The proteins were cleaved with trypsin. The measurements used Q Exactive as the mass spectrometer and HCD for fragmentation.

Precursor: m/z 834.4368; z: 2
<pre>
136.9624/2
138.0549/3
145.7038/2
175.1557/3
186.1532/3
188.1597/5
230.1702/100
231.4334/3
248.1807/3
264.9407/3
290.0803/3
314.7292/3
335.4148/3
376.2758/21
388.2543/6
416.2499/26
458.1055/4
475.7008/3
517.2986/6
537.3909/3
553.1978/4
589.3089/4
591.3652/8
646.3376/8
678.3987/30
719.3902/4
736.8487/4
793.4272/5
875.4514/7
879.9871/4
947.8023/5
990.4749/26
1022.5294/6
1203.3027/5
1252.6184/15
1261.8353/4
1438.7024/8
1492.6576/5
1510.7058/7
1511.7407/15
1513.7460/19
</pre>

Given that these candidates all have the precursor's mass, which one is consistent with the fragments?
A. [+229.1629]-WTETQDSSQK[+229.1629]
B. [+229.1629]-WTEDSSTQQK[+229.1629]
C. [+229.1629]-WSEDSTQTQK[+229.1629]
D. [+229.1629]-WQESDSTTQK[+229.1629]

Option A. Matches (b and y ions) = 11 for A, 6 for B, 3 for C and 3 for D.

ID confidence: near certain
Annotation: tag ion at 230.1702, y4 at 678.3987, b6 at 990.4749, b1 at 416.2499, y1 at 376.2758, y9 at 1252.6184, b3 at 646.3376, y3 at 591.3652, b5 at 875.4514, b2 at 517.2986, a1 at 388.2543, y7 at 1022.5294, y5 at 793.4272